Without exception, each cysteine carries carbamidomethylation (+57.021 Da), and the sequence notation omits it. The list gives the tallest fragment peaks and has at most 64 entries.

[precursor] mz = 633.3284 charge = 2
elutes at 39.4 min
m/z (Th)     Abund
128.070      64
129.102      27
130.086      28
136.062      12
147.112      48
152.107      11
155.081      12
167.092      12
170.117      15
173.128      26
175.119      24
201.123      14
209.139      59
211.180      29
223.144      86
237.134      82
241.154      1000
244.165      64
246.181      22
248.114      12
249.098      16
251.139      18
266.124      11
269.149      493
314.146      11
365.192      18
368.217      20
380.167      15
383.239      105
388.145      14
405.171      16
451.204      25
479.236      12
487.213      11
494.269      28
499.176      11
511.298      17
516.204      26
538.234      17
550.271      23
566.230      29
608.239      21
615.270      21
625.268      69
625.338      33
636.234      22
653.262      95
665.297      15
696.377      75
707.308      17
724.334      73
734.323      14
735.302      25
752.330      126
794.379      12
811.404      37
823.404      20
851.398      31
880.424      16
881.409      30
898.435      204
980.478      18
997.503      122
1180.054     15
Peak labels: 147.11 -> y1 +K | 246.18 -> y2 +V | 383.24 -> y3 +H | 511.30 -> y4 +Q | 625.34 -> y5 +N | 696.38 -> y6 +A | 811.40 -> y7 +D | 898.44 -> y8 +S | 997.50 -> y9 +V | 269.15 -> b2 +(+26.02)-EL | 368.22 -> b3 +V | 129.10 -> y1-H2O | 130.09 -> y1-NH3 | 494.27 -> y4-NH3 | 794.38 -> y7-NH3 | 880.42 -> y8-H2O | 881.41 -> y8-NH3 | 980.48 -> y9-NH3 | 251.14 -> b2-H2O | 128.07 -> a1 | 241.15 -> a2 | 209.14 -> int HV-CO | 237.13 -> int HV | 266.12 -> int QH | 314.15 -> int ANQ | 365.19 -> int QHV | 380.17 -> int NQH | 388.15 -> int SDAN | 451.20 -> int ANQH | 479.24 -> int NQHV
Candidates:
1. (+26.02)-ELVSDANQHVK 85%
Mods: an acetaldehyde adduct on the N-terminus
Error: +0.9 ppm
Explained intensity: 72%
Taxon: Homo sapiens
Neutral mass: 1264.642 Da
Order not fixed by the main ion series: E1-L2

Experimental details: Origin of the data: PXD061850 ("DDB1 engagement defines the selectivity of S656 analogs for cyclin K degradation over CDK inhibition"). Origin (species): Homo sapiens. Enzyme used for proteolysis: trypsin. The peptide ions were fragmented by HCD; the mass spectrometer was Q Exactive HF.